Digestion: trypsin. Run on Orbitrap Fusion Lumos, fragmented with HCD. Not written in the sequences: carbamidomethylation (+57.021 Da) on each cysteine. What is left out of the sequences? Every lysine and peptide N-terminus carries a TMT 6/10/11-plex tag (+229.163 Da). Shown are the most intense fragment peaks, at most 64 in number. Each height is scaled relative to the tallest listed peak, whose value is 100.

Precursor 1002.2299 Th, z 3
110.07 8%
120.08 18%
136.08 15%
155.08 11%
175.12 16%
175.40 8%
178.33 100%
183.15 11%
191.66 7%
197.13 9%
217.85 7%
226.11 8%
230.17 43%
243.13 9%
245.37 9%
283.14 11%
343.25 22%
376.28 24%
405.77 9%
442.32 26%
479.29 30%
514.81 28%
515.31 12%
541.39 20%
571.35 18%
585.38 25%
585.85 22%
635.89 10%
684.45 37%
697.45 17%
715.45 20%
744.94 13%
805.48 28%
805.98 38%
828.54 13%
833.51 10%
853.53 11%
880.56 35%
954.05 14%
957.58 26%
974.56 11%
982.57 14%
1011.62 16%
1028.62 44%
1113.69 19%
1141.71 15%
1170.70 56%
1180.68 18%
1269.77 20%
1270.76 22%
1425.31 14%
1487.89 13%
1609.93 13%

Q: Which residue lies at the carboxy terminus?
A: It is arginine (R).

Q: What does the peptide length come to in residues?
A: Its length is 23 residues.

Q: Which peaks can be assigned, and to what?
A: 120.08 -> imm(F), 175.12 -> y1, 230.17 -> intact tag, 343.25 -> b1, 442.32 -> b2, 541.39 -> b3, 585.85 -> y8^2, 697.45 -> b5-H2O, 715.45 -> b5, 828.54 -> b6, 957.58 -> b7, 1028.62 -> b8, 1113.69 -> y7, 1141.71 -> b9, 1170.70 -> y8, 1269.77 -> y9, 1270.76 -> b10, 1487.89 -> y11

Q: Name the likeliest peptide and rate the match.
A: LVVSSLEALESCFAVGPIIEKER
Assignment confidence: 99%

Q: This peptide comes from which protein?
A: E3 ubiquitin-protein ligase UBR4 (UBR4, Q5T4S7), residues 2478 to 2500.